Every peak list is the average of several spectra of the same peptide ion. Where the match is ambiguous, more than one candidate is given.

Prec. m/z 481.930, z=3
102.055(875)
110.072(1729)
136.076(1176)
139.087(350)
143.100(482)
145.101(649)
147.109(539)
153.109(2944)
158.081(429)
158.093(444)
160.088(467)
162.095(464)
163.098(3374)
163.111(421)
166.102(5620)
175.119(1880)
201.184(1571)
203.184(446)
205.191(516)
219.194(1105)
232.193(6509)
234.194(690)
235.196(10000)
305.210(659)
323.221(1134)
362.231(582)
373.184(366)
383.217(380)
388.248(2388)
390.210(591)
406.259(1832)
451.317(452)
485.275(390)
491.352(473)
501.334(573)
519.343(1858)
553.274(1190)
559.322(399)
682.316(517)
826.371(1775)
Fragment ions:
y1	175.12
y3	390.21
y4	553.27
y5	682.32
y7	826.37
b1	406.26
b2	519.34
y1-NH3	158.09
y3-NH3	373.18
b2-H2O	501.33
a2	491.35
immonium E	102.06
immonium Y	136.08
cleaved tag	305.21
Call: (+304.21)-TLVGSEYNTR
Chance of being right: 99%
Modified residues: an iTRAQ 8-plex tag on the N-terminus; Elemental formula: C55[13C]7H102N17[15N]O21; Source protein: Galactokinase (galK, P0A6T3); Residues whose order the peaks leave open: G4-S5, N8-T9

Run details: Species: Escherichia coli. Fragmented by HCD.